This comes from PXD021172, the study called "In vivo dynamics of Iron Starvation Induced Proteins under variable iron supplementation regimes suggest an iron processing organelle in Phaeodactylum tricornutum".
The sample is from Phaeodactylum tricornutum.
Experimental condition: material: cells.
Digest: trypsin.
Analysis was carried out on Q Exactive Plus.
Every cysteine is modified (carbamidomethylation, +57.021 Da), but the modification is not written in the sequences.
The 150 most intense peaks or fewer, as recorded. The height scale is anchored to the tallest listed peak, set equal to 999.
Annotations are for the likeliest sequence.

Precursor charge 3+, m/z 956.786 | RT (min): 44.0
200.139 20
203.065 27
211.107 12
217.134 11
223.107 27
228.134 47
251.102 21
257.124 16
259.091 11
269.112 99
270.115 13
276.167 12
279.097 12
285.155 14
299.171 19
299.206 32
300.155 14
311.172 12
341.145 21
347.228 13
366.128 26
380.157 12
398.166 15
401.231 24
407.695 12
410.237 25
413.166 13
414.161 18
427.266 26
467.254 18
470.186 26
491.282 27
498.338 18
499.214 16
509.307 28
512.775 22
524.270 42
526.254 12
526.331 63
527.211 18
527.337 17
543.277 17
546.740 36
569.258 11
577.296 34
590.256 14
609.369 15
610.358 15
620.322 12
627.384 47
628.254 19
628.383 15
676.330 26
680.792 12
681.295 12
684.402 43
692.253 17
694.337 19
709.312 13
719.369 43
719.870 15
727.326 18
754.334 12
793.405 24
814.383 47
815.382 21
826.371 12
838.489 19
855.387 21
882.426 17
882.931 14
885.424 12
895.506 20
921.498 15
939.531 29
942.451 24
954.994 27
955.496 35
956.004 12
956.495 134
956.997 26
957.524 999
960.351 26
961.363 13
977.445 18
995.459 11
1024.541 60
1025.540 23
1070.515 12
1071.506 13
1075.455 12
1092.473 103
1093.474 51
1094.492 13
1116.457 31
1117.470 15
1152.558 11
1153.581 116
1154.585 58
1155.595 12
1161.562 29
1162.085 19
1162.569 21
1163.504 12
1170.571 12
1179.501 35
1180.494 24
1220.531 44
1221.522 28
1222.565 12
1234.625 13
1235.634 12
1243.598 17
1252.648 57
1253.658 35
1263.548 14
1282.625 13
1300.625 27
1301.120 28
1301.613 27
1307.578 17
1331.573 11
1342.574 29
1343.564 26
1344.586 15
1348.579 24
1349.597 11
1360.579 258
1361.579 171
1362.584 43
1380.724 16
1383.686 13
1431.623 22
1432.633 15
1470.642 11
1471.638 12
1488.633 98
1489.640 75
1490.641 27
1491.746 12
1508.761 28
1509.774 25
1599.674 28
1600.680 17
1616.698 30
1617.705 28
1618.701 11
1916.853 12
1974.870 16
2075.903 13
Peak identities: y2 +SY at 269.112; y8 at 960.351; y9 +R at 1116.457; y11 +PF at 1360.579; y11^2 at 680.792; y12 +A at 1431.623; y13 +G at 1488.633; y14 +Q at 1616.698; b2 +KA at 200.139; b3 +V at 299.206; b4 +Q at 427.266; b5 +V at 526.331; b6 +T at 627.384; b7 +G at 684.402; b9 +PG at 838.489; b10 +G at 895.506; b11 +E at 1024.541; b11^2 at 512.775; b12 +E at 1153.581; b12^2 at 577.296; b13 +V at 1252.648; b14 +Q at 1380.724; b15^2 +G at 719.369; b16 +A at 1508.761; b19^2 +PFR at 954.994; b23^2 at 1161.562; b25^2 +YD at 1300.625; y2-18 at 251.102; y3-18 at 366.128; y11-18 at 1342.574; y13-18 at 1470.642; y14-17 at 1599.674; y22-17^2 at 1163.504; b4-17 at 410.237; b5-17 at 509.307; b6-18 at 609.369; b6-17 at 610.358; b13-18 at 1234.625; b16-17 at 1491.746; b23-18^2 at 1152.558; a5 at 498.338; internal DS at 203.065; internal VQ at 228.134; internal QGA at 257.124; internal EE at 259.091; internal DY at 279.097; internal VQG at 285.155; internal AVQ at 299.171; internal PGGE at 341.145; internal PFR at 401.231; internal PSND at 414.161; internal PGGEE at 470.186; internal PGGEEV at 569.258; internal PSNDYD at 692.253; y2 iso1 at 270.115; b5 iso1 at 527.337; b6 iso1 at 628.383; y11^2 iso1 at 681.295; b15^2 iso1 at 719.870; b19^2 iso1 at 955.496; b19^2 iso2 at 956.004; b11 iso1 at 1025.540; y9 iso1 at 1117.470; b12 iso1 at 1154.585; b12 iso2 at 1155.595; b13-18 iso1 at 1235.634; b13 iso1 at 1253.658; b25^2 iso1 at 1301.120; b25^2 iso2 at 1301.613; y11 iso1 at 1361.579; y11 iso2 at 1362.584; y12 iso1 at 1432.633; y13-18 iso1 at 1471.638; y13 iso1 at 1489.640; y13 iso2 at 1490.641; b16 iso1 at 1509.774; y14-17 iso1 at 1600.680; y14 iso1 at 1617.705; y14 iso2 at 1618.701
Top candidate: KAVQVTGPGGEEVQGAPFRPSNDYDSY
Certainty: 99%
Modified residues: none; Monoisotopic mass: 2867.3362 Da; Matched intensity: 51%; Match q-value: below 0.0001; Source protein: CSD domain-containing protein (PTTT1_LOCUS41970, A0A8J9X8C8); Location: 65-91; Taxon: Phaeodactylum tricornutum; Stretches of unproven order: K1-A2, P8-G9, P17-F18, P20-D23, Y24-D25, S26-Y27